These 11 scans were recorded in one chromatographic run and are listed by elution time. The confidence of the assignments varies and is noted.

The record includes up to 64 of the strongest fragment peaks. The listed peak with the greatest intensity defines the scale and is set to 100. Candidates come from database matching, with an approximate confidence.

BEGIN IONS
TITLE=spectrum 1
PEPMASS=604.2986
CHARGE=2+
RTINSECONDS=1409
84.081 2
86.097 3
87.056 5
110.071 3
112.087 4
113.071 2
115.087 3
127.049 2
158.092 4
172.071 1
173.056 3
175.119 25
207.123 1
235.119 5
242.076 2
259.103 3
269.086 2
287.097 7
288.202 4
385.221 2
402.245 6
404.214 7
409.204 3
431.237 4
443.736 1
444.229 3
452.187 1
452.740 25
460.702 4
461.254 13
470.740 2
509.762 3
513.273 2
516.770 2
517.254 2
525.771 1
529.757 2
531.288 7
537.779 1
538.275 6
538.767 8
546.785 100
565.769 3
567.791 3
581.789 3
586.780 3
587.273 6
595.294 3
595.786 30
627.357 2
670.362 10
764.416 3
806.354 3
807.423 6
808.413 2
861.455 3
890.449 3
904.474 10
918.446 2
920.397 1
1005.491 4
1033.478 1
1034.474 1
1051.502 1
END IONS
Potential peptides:
1) N[Deamidated]GNPHRENLR [99%]
Theoretical neutral mass: 1206.5854 Da; Backbone bonds with an ion: 7 of 9; Taxon: Homo sapiens
Explained peaks: 86.10 is immonium L/I; 87.06 is immonium N; 110.07 is immonium H; 112.09 is immonium R-NH3; 158.09 is y1-NH3; 172.07 is internal GN; 173.06 is b2; 175.12 is y1; 207.12 is internal PH-CO; 235.12 is internal PH; 259.10 is a3; 269.09 is b3-H2O; 287.10 is b3; 288.20 is y2; 385.22 is y3-NH3; 402.25 is y3; 404.21 is y6-NH3^2; 452.19 is b8-NH3^2; 452.74 is y7-NH3^2; 460.70 is b8^2; 461.25 is y7^2; 509.76 is y8-NH3^2; 513.27 is y4-H2O; 531.29 is y4; 537.78 is y9-H2O^2; 538.28 is y9-NH3^2; 546.79 is y9^2; 595.29 is parent-H2O^2; 595.79 is parent-NH3^2; 670.36 is y5-NH3; 806.35 is b7; 807.42 is y6-NH3; 904.47 is y7-NH3; 920.40 is b8; 1005.49 is a9; 1033.48 is b9; 1034.47 is b9 iso1

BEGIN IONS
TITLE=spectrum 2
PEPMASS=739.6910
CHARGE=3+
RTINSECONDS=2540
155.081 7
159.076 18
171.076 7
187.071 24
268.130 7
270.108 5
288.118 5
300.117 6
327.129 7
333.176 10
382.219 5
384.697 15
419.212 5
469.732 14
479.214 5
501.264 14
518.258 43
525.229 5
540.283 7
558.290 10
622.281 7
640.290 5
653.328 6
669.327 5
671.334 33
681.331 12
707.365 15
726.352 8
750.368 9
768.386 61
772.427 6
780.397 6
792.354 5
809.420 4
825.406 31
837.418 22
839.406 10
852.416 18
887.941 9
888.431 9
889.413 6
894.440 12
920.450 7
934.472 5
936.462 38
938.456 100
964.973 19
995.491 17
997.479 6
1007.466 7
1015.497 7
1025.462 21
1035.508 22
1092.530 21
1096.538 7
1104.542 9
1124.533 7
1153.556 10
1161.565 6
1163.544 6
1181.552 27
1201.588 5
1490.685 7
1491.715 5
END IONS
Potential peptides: unknown

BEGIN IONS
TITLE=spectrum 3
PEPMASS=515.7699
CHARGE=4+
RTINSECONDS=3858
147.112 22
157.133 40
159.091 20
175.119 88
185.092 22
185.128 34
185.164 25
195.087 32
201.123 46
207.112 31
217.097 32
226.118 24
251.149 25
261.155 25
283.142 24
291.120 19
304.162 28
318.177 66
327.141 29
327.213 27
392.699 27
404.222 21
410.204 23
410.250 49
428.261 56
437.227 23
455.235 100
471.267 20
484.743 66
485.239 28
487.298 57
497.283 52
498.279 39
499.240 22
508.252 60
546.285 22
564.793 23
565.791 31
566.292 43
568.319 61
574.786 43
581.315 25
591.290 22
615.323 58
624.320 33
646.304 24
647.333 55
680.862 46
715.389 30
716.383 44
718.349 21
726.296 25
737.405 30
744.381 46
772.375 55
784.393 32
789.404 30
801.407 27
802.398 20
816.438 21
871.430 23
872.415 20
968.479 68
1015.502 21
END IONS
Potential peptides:
1) RGLTSPC[Carbamidomethyl]KDINTFIHGNK isolated at M+2 [99%]
Theoretical neutral mass: 2057.0476 Da; Backbone bonds with an ion: 12 of 17; Taxon: Homo sapiens
Explained peaks: 147.11 is y1; 261.16 is y2; 318.18 is y3; 327.21 is b3; 410.25 is b4-H2O; 428.26 is b4; 437.23 is y4-H2O; 455.24 is y4; 497.28 is b5-H2O; 508.25 is b9^2; 564.79 is b10^2; 568.32 is y5; 715.39 is y6; 744.38 is a7; 772.38 is b7; 816.44 is y7; 1015.50 is b9

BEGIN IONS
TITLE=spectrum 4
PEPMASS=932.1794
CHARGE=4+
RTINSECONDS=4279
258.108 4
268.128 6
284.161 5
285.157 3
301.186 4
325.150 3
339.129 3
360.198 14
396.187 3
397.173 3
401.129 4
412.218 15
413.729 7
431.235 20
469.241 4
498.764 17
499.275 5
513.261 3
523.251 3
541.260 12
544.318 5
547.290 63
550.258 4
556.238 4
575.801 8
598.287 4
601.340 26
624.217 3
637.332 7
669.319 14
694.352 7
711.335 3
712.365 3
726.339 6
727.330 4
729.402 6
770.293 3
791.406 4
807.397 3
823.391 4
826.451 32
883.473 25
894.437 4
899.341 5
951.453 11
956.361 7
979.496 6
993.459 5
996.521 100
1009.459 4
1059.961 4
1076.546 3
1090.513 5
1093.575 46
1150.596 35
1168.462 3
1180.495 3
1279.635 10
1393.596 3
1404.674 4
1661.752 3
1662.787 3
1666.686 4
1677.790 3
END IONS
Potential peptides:
1) AGEP[Oxidation]GLQGPAGPP[Oxidation]GEKGEP[Oxidation]GDDGP[Oxidation]SGAEGPP[Oxidation]GPQGLAGQR [55%]
2) AGEP[Oxidation]GLQGPAGP[Oxidation]P[Oxidation]GEKGEP[Oxidation]GDDGPSGAEGPP[Oxidation]GPQGLAGQR [10%]
Same sequence; the site is what is uncertain.
Explained peaks under the best match: 258.11 is b3; 268.13 is internal GPP[Oxidation]; 284.16 is internal P[Oxidation]GL; 325.15 is internal GPP[Oxidation]G; 360.20 is y3; 396.19 is internal P[Oxidation]GPQ; 397.17 is internal PP[Oxidation]GE; 401.13 is internal P[Oxidation]GDD; 412.22 is internal P[Oxidation]GLQ; 413.73 is y8^2; 431.24 is y4; 469.24 is internal P[Oxidation]GLQG; 498.76 is y10^2; 523.25 is b6-H2O; 541.26 is b6; 544.32 is y5; 547.29 is y11^2; 550.26 is internal PP[Oxidation]GPQG; 575.80 is y12^2; 601.34 is y6; 669.32 is b7; 712.37 is y7-NH3; 726.34 is b8; 729.40 is y7; 823.39 is b9; 826.45 is y8; 883.47 is y9; 894.44 is b10; 951.45 is b11; 979.50 is y10-NH3; 996.52 is y10; 1059.96 is b23^2; 1076.55 is y11-NH3; 1093.58 is y11; 1150.60 is y12; 1279.64 is y13

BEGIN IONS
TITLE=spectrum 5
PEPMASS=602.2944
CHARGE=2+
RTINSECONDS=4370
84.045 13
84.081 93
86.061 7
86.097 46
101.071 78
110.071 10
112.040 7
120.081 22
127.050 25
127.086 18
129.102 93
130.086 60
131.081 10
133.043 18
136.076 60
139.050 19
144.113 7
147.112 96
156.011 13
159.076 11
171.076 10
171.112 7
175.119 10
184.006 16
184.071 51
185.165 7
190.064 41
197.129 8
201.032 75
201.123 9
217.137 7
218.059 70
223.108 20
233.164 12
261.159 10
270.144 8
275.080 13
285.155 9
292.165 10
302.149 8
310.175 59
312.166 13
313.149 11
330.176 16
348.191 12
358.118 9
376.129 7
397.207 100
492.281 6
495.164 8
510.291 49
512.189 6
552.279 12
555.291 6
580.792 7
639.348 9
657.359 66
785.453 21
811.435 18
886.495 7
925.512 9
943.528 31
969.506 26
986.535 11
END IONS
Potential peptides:
1) GC[Carbamidomethyl]GTK[Carbamyl]FLSYK [80%]
2) [Carbamyl]-GC[Carbamidomethyl]GTKFLSYK [5%]
Same sequence; the site is what is uncertain.
Taxon: Homo sapiens
Explained peaks under the best match: 84.08 is immonium K-NH3; 86.10 is immonium L/I; 120.08 is immonium F; 129.10 is y1-H2O; 130.09 is y1-NH3; 131.08 is internal GT-CO; 133.04 is immonium C(cam); 136.08 is immonium Y; 147.11 is y1; 159.08 is internal GT; 190.06 is a2; 201.12 is internal LS; 218.06 is b2; 233.16 is internal FL-CO; 261.16 is internal FL; 275.08 is b3; 292.17 is y2-H2O; 310.18 is y2; 312.17 is internal GTK[Carbamyl]-H2O; 330.18 is internal GTK[Carbamyl]; 348.19 is internal FLS; 358.12 is b4-H2O; 376.13 is b4; 397.21 is y3; 492.28 is y4-H2O; 510.29 is y4; 639.35 is y5-H2O; 657.36 is y5; 811.44 is y6-NH3; 969.51 is y8-NH3; 986.54 is y8

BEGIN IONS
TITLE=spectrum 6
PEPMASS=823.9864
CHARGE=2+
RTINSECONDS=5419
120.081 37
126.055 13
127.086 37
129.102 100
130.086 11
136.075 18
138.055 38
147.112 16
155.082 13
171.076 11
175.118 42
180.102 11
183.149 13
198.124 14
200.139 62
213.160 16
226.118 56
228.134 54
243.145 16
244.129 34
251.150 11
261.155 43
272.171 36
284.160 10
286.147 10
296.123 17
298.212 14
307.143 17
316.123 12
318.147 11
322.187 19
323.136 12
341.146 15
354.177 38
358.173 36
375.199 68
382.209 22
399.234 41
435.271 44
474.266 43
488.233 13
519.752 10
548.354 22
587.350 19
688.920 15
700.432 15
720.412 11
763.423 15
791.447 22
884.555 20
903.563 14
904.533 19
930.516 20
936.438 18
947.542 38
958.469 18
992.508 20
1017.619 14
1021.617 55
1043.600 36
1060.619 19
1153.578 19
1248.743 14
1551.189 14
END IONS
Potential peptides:
1) NLK[Carbamyl]NLHALILVNNK [85%]
Theoretical neutral mass: 1645.9628 Da; Backbone bonds with an ion: 10 of 13; Taxon: Homo sapiens
Explained peaks: 129.10 is y1-H2O; 130.09 is y1-NH3; 147.11 is y1; 200.14 is a2; 213.16 is internal LV; 228.13 is b2; 243.15 is y2-H2O; 244.13 is y2-NH3; 251.15 is internal LH; 261.16 is y2; 298.21 is internal ALI; 322.19 is internal LHA; 358.17 is y3-NH3; 375.20 is y3; 382.21 is b3-NH3; 399.23 is b3; 435.27 is internal LHAL; 474.27 is y4; 587.35 is y5; 700.43 is y6; 763.42 is b6; 884.56 is y8; 930.52 is b8-NH3; 947.54 is b8; 1021.62 is y9; 1043.60 is b9-NH3; 1060.62 is b9; 1248.74 is y11

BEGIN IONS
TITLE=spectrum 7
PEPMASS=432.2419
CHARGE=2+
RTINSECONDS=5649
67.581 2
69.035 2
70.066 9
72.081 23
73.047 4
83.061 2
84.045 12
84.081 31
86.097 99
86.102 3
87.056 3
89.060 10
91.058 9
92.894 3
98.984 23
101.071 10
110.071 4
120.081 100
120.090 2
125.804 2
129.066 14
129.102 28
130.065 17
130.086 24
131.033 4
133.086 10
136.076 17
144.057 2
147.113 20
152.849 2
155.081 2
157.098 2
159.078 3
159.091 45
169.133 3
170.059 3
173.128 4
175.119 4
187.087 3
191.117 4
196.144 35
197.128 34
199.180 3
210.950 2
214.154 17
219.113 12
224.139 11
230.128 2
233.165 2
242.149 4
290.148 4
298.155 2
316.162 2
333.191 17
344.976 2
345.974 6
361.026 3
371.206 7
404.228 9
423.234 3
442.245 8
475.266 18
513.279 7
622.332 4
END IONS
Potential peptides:
1) QIFAAWK [95%]
Theoretical neutral mass: 862.4701 Da; Backbone bonds with an ion: 5 of 6
Explained peaks: 84.05 is immonium Q-NH3; 84.08 is immonium K-NH3; 86.10 is immonium L/I; 101.07 is a1; 120.08 is immonium F; 129.10 is y1-H2O; 130.09 is y1-NH3; 147.11 is y1; 159.09 is immonium W; 191.12 is internal FA-CO; 214.15 is a2; 219.11 is internal FA; 224.14 is b2-H2O; 242.15 is b2; 290.15 is internal FAA; 316.16 is y2-NH3; 333.19 is y2; 371.21 is b3-H2O; 404.23 is y3; 423.23 is parent-H2O^2; 442.25 is b4-H2O; 475.27 is y4; 513.28 is b5-H2O; 622.33 is y5

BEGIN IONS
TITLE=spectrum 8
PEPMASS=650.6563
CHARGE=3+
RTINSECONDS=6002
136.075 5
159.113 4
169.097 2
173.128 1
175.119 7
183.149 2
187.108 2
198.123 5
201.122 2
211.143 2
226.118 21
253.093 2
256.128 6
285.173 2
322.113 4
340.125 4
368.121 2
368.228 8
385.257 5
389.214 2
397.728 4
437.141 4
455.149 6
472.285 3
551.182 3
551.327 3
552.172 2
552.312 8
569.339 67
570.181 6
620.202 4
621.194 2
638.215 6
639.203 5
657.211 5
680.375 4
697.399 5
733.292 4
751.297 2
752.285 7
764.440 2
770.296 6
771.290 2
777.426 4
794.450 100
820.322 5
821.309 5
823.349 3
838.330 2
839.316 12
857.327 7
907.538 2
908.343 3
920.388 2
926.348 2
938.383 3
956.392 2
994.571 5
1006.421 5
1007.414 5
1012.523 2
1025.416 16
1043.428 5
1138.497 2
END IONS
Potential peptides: unknown

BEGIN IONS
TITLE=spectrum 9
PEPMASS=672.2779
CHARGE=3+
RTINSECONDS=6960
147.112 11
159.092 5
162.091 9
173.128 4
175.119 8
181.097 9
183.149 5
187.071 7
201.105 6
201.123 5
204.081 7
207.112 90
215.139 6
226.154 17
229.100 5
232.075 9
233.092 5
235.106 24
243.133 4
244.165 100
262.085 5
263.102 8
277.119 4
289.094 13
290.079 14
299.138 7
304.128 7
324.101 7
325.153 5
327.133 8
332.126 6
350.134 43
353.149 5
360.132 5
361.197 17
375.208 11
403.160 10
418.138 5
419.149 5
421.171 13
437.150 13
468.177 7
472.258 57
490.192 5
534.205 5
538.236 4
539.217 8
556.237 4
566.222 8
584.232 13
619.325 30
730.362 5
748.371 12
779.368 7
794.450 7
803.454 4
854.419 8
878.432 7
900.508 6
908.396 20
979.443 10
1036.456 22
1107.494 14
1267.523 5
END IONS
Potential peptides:
1) SFDAYYC[Carbamidomethyl]AGAC[Carbamidomethyl]EFPMPK isolated at M+1 [99%]
Theoretical neutral mass: 2012.8107 Da; Backbone bonds with an ion: 15 of 16; Taxon: Homo sapiens
Explained peaks: 147.11 is y1; 187.07 is internal DA; 201.11 is internal PM-CO; 204.08 is internal C[Carbamidomethyl]A-CO; 207.11 is a2; 226.15 is y2-H2O; 229.10 is internal PM; 232.08 is internal C[Carbamidomethyl]A; 235.11 is b2; 244.17 is y2; 262.09 is internal C[Carbamidomethyl]E-CO; 263.10 is internal FD; 277.12 is internal EF; 289.09 is internal C[Carbamidomethyl]AG; 290.08 is internal C[Carbamidomethyl]E; 299.14 is internal YY-CO; 324.10 is internal YC[Carbamidomethyl]; 327.13 is internal YY; 332.13 is b3-H2O; 350.13 is b3; 360.13 is internal C[Carbamidomethyl]AGA; 375.21 is y3; 403.16 is b4-H2O; 418.14 is internal GAC[Carbamidomethyl]E; 421.17 is b4; 437.15 is internal C[Carbamidomethyl]EF; 472.26 is y4; 556.24 is a5; 566.22 is b5-H2O; 584.23 is b5; 619.33 is y5; 730.36 is y6-H2O; 748.37 is y6; 908.40 is y7; 979.44 is y8; 1036.46 is y9; 1107.49 is y10; 1267.52 is y11

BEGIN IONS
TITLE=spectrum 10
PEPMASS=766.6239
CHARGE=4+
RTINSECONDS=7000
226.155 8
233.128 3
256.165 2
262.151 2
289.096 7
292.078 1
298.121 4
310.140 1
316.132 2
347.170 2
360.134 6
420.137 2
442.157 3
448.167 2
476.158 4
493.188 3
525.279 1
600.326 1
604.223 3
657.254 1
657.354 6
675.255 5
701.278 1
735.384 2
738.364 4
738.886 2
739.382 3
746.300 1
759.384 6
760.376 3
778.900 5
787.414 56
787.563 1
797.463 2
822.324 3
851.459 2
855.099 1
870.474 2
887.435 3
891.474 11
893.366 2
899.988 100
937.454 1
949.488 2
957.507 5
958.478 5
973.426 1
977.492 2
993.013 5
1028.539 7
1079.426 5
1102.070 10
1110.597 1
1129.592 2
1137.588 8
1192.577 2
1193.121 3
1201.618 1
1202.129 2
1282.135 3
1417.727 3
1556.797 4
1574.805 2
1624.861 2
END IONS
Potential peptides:
1) GQPSMC[Carbamidomethyl]QAFAADPKPYWNQALQELRR isolated at M+1 [85%]
Theoretical neutral mass: 3061.4651 Da; Backbone bonds with an ion: 11 of 25; Taxon: Homo sapiens
Explained peaks: 226.16 is internal PK; 289.10 is internal C[Carbamidomethyl]Q; 292.08 is internal MC[Carbamidomethyl]; 298.12 is internal PSM-H2O; 316.13 is internal PSM; 347.17 is internal QAF; 360.13 is internal C[Carbamidomethyl]QA; 420.14 is internal MC[Carbamidomethyl]Q; 476.16 is internal PSMC[Carbamidomethyl]; 525.28 is y12^3; 600.33 is y14^3; 604.22 is internal PSMC[Carbamidomethyl]Q; 657.35 is y10^2; 675.26 is internal PSMC[Carbamidomethyl]QA; 738.89 is y11^2; 739.38 is y11^2 iso1; 778.90 is y12-NH3^2; 787.41 is y12^2; 797.46 is y6-NH3; 851.46 is y13^2; 891.47 is y14-NH3^2; 899.99 is y14^2; 957.51 is y15^2; 993.01 is y16^2; 1028.54 is y17^2; 1102.07 is y18^2; 1110.60 is y9-NH3; 1137.59 is y19^2; 1201.62 is y20^2; 1202.13 is y20^2 iso1; 1556.80 is y12-NH3

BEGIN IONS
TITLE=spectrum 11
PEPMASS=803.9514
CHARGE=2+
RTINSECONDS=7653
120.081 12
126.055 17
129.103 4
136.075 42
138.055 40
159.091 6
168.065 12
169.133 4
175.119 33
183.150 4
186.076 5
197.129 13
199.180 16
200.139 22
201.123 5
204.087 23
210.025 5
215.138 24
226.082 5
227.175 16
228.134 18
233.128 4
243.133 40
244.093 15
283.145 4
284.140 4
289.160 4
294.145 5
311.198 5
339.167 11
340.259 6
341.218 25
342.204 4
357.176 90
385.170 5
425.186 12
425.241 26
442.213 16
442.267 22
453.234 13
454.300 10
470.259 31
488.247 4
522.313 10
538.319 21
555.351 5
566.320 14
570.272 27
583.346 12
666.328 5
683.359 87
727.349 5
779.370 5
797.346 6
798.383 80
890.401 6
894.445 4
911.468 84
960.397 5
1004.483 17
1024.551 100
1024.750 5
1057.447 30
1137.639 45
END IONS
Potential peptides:
1) LENLLLLDLQH[Oxidation]NR [90%]
Theoretical neutral mass: 1605.8839 Da; Backbone bonds with an ion: 11 of 12; Taxon: Homo sapiens
Explained peaks: 175.12 is y1; 199.18 is internal LL-CO; 200.14 is internal NL-CO; 215.14 is a2; 226.08 is internal EN-H2O; 227.18 is internal LL; 228.13 is internal NL; 243.13 is b2; 244.09 is internal EN; 289.16 is y2; 339.17 is b3-H2O; 340.26 is internal LLL; 341.22 is internal NLL; 342.20 is internal LLD; 357.18 is b3; 425.19 is y3-NH3; 442.21 is y3; 442.27 is a4; 453.23 is b4-NH3; 454.30 is internal NLLL; 470.26 is b4; 555.35 is a5; 566.32 is b5-NH3; 570.27 is y4; 583.35 is b5; 666.33 is y5-NH3; 683.36 is y5; 798.38 is y6; 894.45 is y7-NH3; 911.47 is y7; 1024.55 is y8; 1137.64 is y9

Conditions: The sample comes from Homo sapiens. Human articular cartilage from osteoarthritis patients with or without type 2 diabetes was profiled to find protein (and lipid) differences linked to the metabolic osteoarthritis/diabetes phenotype. The proteomic part uses label-free shotgun LC-MS/MS of cartilage digests. Sample conditions: material: cartilage tissue; clinical group: osteoarthritis; extract: tryptic peptide digest. The digest was prepared with trypsin. Instrument: Q Exactive (fragmentation by HCD).